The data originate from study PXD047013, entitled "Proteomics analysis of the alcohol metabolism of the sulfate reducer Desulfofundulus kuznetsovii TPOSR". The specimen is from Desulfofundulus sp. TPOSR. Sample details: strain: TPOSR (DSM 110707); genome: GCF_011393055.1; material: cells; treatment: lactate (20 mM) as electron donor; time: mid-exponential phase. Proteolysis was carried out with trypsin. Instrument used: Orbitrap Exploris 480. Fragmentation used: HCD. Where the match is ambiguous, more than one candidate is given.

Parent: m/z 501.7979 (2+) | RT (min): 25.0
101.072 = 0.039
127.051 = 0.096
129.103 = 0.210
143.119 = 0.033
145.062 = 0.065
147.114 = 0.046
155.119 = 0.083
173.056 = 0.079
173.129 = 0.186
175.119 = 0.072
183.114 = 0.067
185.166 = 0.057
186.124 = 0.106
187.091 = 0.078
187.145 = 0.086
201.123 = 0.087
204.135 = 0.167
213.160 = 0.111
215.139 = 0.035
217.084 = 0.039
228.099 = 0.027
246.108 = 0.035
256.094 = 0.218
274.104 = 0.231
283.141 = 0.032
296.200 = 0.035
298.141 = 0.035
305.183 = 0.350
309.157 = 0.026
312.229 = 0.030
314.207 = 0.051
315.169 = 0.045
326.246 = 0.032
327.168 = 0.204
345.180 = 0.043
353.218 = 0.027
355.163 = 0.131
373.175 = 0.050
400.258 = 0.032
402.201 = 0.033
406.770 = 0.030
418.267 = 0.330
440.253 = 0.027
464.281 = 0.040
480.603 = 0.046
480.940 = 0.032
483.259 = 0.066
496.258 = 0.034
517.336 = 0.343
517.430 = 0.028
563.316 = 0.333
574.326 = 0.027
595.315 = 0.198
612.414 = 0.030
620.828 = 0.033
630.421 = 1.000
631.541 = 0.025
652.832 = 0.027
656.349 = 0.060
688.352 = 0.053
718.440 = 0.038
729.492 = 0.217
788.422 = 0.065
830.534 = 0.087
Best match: GDTVLVLTGK (confidence 95%)
Formula: C44H79N11O15
Calculated monoisotopic mass: 1001.5757 Da
Intensity explained: 71%
Neutral mass: 1001.581 Da
Peaks accounted for:
129.10,y1-H2O
145.06,a2
147.11,y1
173.06,b2
173.13,internal TV-CO
183.11,internal TV-H2O
185.17,internal VL-CO
186.12,y2-H2O
187.15,internal LT-CO
201.12,internal TV
204.14,y2
213.16,internal VL
215.14,internal LT
217.08,internal DT
246.11,a3
256.09,b3-H2O
274.10,b3
296.20,internal TVL-H2O
305.18,y3
312.23,internal VLV
314.21,internal TVL
326.25,internal LVL
345.18,a4
355.16,b4-H2O
373.18,b4
400.26,y4-H2O
406.77,y8-H2O 2+
418.27,y4
464.28,y9-H2O 2+
517.34,y5
612.41,y6-H2O
630.42,y6
729.49,y7
830.53,y8